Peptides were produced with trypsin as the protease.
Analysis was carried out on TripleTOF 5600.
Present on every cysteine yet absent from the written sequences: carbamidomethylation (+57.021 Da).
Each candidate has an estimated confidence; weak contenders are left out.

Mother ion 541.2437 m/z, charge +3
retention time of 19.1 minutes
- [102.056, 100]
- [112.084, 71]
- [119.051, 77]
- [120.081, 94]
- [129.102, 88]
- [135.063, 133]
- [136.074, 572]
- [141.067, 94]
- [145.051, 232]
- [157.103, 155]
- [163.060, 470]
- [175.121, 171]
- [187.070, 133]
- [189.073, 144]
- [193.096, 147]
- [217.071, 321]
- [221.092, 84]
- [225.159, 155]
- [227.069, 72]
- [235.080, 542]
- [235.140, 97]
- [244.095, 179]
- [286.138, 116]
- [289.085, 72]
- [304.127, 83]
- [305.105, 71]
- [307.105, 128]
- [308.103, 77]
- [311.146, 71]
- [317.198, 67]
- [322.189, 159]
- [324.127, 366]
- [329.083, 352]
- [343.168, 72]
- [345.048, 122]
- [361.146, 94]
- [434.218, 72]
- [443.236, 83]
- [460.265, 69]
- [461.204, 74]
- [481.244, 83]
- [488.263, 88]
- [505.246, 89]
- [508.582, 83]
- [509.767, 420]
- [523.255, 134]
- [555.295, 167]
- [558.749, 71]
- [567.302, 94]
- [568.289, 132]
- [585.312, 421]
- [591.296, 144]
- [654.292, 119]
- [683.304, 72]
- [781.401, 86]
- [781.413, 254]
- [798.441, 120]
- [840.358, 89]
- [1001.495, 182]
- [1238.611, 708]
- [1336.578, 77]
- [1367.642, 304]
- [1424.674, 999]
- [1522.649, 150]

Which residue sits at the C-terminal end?
Arginine, written R.

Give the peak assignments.
175.121 y1; 322.189 y2; 683.304 y5; 558.749 y9++; 1336.578 y11; 1522.649 y13; 286.138 b3; 343.168 b4; 488.263 y4-H3PO4; 585.312 y5-H3PO4; 798.441 y7-H3PO4; 509.767 y9-H3PO4++; 591.296 y10-H3PO4++; 1238.611 y11-H3PO4; 1367.642 y12-H3PO4; 1424.674 y13-H3PO4; 129.102 a2; 508.582 p-H3PO4+++; 187.070 internal GE; 193.096 internal GY-CO; 221.092 internal GY; 244.095 internal GEG; 434.218 internal GYGR; 102.056 imm E; 120.081 imm F; 136.074 imm Y

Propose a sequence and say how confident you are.
VGEGYGYGRPPS[+79.9663]FR (99%)

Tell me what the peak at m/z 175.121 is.
m/z 175.121 is y1: the last residue (R), charge 1+.

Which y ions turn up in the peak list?
y1, y2, y5, y9, y11 and y13.